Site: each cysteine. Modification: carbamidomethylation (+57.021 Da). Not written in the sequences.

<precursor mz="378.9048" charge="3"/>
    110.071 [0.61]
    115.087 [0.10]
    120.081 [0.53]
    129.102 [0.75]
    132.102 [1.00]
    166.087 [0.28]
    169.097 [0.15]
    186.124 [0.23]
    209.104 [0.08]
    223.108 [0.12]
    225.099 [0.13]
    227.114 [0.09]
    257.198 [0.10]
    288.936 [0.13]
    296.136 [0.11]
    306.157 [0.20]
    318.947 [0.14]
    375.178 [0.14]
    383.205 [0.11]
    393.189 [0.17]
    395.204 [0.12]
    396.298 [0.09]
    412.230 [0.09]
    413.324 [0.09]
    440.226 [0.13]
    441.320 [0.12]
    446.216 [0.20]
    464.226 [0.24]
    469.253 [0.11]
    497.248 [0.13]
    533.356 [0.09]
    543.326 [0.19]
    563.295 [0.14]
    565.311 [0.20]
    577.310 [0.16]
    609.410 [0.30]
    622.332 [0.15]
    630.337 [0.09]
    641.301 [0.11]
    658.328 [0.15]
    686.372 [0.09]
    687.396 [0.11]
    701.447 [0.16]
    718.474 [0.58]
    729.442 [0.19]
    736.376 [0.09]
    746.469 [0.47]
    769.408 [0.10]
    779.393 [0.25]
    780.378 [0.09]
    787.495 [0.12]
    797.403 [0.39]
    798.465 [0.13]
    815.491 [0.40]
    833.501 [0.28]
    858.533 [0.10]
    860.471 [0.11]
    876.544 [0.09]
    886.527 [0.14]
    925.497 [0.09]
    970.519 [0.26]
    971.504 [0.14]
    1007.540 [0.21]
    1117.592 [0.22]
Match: KKALPAHSAVL
Confidence: confident
Next best: none
Mods: none | Chemical formula: C52H91N15O13 | Calculated monoisotopic mass: 1133.6921 Da | Mass error: +0.4 ppm | Intensity explained: 47% | Protein: ATP synthase subunit d, mitochondrial (atp-5, Q17763) | Position in protein: 60-70 | Species: Caenorhabditis elegans | Order taken from the database: A3-L4, P5-A6, A9-V10
Fragment matches:
    110.071 [0.61] = Imm-H
    115.087 [0.10] = ?
    120.081 [0.53] = ?
    129.102 [0.75] = b2^2
    132.102 [1.00] = y1
    166.087 [0.28] = ?
    169.097 [0.15] = ?
    186.124 [0.23] = ?
    209.104 [0.08] = ?
    223.108 [0.12] = ?
    225.099 [0.13] = ?
    227.114 [0.09] = ?
    257.198 [0.10] = b2
    288.936 [0.13] = ?
    296.136 [0.11] = internal AHS
    306.157 [0.20] = internal PAH
    318.947 [0.14] = ?
    375.178 [0.14] = ?
    383.205 [0.11] = ?
    393.189 [0.17] = internal PAHS
    395.204 [0.12] = internal HSAV
    396.298 [0.09] = ?
    412.230 [0.09] = ?
    413.324 [0.09] = a4
    440.226 [0.13] = ?
    441.320 [0.12] = b4
    446.216 [0.20] = ?
    464.226 [0.24] = internal PAHSA
    469.253 [0.11] = ?
    497.248 [0.13] = ?
    533.356 [0.09] = ?
    543.326 [0.19] = ?
    563.295 [0.14] = internal PAHSAV
    565.311 [0.20] = ?
    577.310 [0.16] = ?
    609.410 [0.30] = b6
    622.332 [0.15] = ?
    630.337 [0.09] = ?
    641.301 [0.11] = ?
    658.328 [0.15] = ?
    686.372 [0.09] = ?
    687.396 [0.11] = ?
    701.447 [0.16] = ?
    718.474 [0.58] = a7
    729.442 [0.19] = b7-NH3
    736.376 [0.09] = ?
    746.469 [0.47] = b7
    769.408 [0.10] = ?
    779.393 [0.25] = ?
    780.378 [0.09] = ?
    787.495 [0.12] = ?
    797.403 [0.39] = ?
    798.465 [0.13] = ?
    815.491 [0.40] = b8-H2O
    833.501 [0.28] = b8
    858.533 [0.10] = ?
    860.471 [0.11] = ?
    876.544 [0.09] = ?
    886.527 [0.14] = b9-H2O
    925.497 [0.09] = ?
    970.519 [0.26] = ?
    971.504 [0.14] = ?
    1007.540 [0.21] = ?
    1117.592 [0.22] = ?

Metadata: The sample was prepared from Caenorhabditis elegans. Conditions of this sample: strain: syp-4::ha(ie29); gfp::cosa-1(meIs8); genotype: HA-tagged SYP-4, GFP-tagged COSA-1; material: meiotic nuclei from germline; time: young adult (48 hours after L1); medium: peptone-enriched nematode growth medium with E. coli OP50; treatment: bait: anti-HA antibody (SYP-4::HA); extract: anti-HA immunoprecipitation, in-gel digestion. Peptides were generated by digestion with chymotrypsin.